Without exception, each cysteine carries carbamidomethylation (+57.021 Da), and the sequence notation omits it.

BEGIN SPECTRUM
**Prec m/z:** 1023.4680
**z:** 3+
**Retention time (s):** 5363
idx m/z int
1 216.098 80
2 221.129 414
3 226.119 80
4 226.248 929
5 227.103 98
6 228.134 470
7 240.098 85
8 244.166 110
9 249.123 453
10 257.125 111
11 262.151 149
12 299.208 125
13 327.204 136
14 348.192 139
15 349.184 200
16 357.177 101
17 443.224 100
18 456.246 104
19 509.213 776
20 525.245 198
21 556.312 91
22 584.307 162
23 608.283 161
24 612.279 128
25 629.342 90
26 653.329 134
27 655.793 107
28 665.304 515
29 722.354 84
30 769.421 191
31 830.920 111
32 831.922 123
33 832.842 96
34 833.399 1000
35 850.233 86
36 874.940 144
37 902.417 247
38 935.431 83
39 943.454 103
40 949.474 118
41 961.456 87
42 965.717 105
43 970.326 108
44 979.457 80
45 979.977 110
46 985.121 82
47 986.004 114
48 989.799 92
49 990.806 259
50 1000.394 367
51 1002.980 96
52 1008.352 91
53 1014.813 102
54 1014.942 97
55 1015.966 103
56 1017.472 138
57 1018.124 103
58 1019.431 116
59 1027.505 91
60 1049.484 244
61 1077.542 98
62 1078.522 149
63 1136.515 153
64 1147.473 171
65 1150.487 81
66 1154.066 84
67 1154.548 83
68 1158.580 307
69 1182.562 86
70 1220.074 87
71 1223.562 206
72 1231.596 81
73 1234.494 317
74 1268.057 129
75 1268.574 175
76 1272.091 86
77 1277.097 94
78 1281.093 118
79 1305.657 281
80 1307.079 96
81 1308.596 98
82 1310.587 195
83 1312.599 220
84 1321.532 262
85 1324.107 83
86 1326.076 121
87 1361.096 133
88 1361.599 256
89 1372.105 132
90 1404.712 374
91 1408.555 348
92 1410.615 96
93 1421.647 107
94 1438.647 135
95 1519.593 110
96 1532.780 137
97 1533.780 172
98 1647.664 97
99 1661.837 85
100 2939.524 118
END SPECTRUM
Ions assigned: 216.098 internal-QS; 226.119 internal-PAG; 227.103 internal-PE; 228.134 b3; 257.125 internal-QQ; 262.151 y2; 299.208 a4; 327.204 b4; 349.184 y3; 357.177 internal-VEGA; 443.224 internal-VQQS; 456.246 b5; 509.213 y4; 525.245 y10-H3PO4++; 556.312 a7; 584.307 b7; 608.283 y5; 612.279 y12-H3PO4++; 653.329 b13++; 655.793 y13-H3PO4++; 665.304 y6; 769.421 b9; 830.920 b16++; 832.842 y15++; 833.399 y8; 902.417 y9-H3PO4; 990.806 prec-H3PO4+++; 1000.394 y9; 1017.472 prec-H2O+++; 1049.484 y10-H3PO4; 1136.515 y11-H3PO4; 1147.473 y10; 1150.487 y20++; 1158.580 b12; 1223.562 y12-H3PO4; 1231.596 b25-H3PO4++; 1234.494 y11; 1272.091 b25-NH3++; 1305.657 b13; 1307.079 y24++; 1310.587 y13-H3PO4; 1321.532 y12; 1404.712 b14; 1408.555 y13; 1438.647 y14-H3PO4; 1519.593 y14-NH3; 1532.780 b15; 1533.780 b15 M+1; 1647.664 y15-NH3
Best candidate: GGLVEGAGKPEYFVQQSSSFS[Phospho]PAGVCSSR
ID confidence: 99%
Modifications: phosphorylation on S21
Calculated monoisotopic mass: 3067.3747 Da
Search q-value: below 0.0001
Measured neutral mass: 3067.382 Da

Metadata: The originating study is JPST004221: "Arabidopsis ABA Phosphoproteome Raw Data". This one is from Arabidopsis thaliana. The sample: strain: Col-0; genotype: wild type; material: shoot; treatment: abscisic acid (ABA); dose: 50 µM; time: 90 min; extract: phosphopeptide enrichment (HAMMOC). Proteolytic enzyme: trypsin. These are HCD spectra acquired on Q Exactive.